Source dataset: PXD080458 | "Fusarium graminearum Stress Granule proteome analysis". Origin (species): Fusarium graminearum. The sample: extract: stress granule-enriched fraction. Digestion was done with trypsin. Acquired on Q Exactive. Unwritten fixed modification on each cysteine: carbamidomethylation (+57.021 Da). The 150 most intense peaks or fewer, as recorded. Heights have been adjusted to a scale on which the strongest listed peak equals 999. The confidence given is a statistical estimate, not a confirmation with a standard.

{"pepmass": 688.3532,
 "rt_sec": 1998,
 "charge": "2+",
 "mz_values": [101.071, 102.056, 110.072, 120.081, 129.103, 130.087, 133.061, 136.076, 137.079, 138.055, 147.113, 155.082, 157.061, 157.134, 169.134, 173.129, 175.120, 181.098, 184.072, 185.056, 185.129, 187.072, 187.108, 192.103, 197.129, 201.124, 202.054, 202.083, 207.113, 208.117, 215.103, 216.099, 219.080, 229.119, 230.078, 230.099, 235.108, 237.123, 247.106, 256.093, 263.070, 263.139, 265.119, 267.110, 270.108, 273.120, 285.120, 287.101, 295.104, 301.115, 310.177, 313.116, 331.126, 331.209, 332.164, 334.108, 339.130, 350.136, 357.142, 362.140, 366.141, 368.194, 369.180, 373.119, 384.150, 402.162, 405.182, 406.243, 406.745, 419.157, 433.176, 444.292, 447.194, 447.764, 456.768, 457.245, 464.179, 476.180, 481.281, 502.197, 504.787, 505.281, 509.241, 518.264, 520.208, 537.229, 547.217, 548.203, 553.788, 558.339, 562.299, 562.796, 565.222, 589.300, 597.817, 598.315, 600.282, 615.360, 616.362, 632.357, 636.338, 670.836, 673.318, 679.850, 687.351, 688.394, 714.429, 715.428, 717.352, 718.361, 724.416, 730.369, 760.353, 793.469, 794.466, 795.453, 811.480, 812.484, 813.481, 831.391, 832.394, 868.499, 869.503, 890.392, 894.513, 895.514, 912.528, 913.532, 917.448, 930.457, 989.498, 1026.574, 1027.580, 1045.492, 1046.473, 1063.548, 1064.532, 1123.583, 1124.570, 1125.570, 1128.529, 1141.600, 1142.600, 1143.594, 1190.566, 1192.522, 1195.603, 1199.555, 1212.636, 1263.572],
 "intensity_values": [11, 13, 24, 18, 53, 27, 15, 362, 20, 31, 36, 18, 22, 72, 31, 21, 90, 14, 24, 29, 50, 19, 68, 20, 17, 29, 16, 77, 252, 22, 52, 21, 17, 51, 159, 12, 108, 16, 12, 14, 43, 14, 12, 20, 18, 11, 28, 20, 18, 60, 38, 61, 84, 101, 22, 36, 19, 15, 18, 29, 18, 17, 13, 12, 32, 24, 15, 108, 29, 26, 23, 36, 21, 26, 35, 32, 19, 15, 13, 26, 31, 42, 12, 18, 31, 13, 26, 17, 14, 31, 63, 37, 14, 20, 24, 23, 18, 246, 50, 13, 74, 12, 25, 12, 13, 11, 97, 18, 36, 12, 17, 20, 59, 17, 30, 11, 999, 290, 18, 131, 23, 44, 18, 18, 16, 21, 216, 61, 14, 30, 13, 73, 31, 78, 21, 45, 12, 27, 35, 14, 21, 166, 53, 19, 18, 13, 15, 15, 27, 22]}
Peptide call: YAN[+0.9840]NTPVGNIGVR - high
Mods: deamidation on N3
Elemental formula: C59H94N18O20
Calculated monoisotopic mass: 1374.6892 Da
Protein: Eukaryotic translation initiation factor 4E type 3 (FUG_LOCUS122233, A0A2H3HRQ1)
Position in protein: 85-97
Measured neutral mass: 1374.692 Da
Residues whose order the peaks leave open: G11-V12
Assigned peaks:
136.08  Y immonium
137.08  Y immonium iso1
169.13  PV-CO internal
175.12  y_1
187.07  AN[+0.9840] internal
197.13  PV internal
202.08  N[+0.9840]N-CO internal
207.11  a_2
208.12  a_2 iso1
216.10  NT internal
230.08  N[+0.9840]N internal
235.11  b_2
301.12  AN[+0.9840]N internal
313.12  N[+0.9840]NT-H2O internal
331.13  N[+0.9840]NT internal
331.21  y_3
350.14  b_3
368.19  PVGN internal
402.16  AN[+0.9840]NT internal
406.24  y_8^2
406.75  y_8^2 iso1
444.29  y_4
447.76  y_9-H2O^2
456.77  y_9^2
464.18  b_4
481.28  PVGNI internal
504.79  y_10-H2O^2
505.28  y_10-NH3^2
537.23  a_5
547.22  b_5-H2O
548.20  b_5-NH3
558.34  y_5
562.30  y_11-H2O^2
562.80  y_11-H2O^2 iso1
565.22  b_5
597.82  y_12-H2O^2
598.32  y_12-H2O^2 iso1
615.36  y_6
616.36  y_6 iso1
714.43  y_7
715.43  y_7 iso1
811.48  y_8
812.48  y_8 iso1
813.48  y_8 iso2
894.51  y_9-H2O
912.53  y_9
913.53  y_9 iso1
1026.57  y_10
1027.58  y_10 iso1
1045.49  b_10
1123.58  y_11-H2O
1124.57  y_11-NH3
1125.57  y_11-NH3 iso1
1141.60  y_11
1142.60  y_11 iso1
1143.59  y_11 iso2
1195.60  y_12-NH3
1212.64  y_12